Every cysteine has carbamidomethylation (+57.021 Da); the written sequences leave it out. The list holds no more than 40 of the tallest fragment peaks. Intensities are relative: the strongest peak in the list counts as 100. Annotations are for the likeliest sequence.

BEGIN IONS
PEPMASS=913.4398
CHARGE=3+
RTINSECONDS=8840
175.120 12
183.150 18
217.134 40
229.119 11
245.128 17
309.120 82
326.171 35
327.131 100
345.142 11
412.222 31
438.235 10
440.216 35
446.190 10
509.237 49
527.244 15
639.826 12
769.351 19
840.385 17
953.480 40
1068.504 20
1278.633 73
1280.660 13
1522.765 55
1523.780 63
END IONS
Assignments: 438.24 = y_4, 769.35 = y_7, 840.39 = y_8, 953.48 = y_9, 1068.50 = y_10, 1278.63 = y_12, 639.83 = y_12²⁺, 1522.77 = y_14, 327.13 = b_3, 440.22 = b_4, 527.24 = b_5, 309.12 = b_3-H2O, 509.24 = b_5-H2O, 412.22 = a_4, 217.13 = internal PF-CO, 229.12 = internal DL, 245.13 = internal PF, 326.17 = internal DLP, 345.14 = internal TQD, 446.19 = internal TTQD, 1523.78 = y_14 iso1
Putative peptide: (-17.03)-QSQISMTTQDLPFPIDLAMAESGFK
How sure: 0.90
Mods: cyclisation to pyroglutamate on the N-terminus | Calculated monoisotopic mass: 2737.2979 Da | Precursor mass error: -0.1 ppm | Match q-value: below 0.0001 | Organism: Ruegeria pomeroyi

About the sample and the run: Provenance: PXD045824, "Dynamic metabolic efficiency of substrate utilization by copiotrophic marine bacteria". Species in the dataset: Alteromonas macleodii and Ruegeria pomeroyi DSS-3. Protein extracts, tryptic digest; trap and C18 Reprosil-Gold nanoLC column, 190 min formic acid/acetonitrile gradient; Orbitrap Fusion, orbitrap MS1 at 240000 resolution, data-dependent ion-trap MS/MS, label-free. Sample conditions: strain: DSS-3; material: cells; medium: acetate. Protein digestion was performed with trypsin. Acquisition was done on Orbitrap Fusion.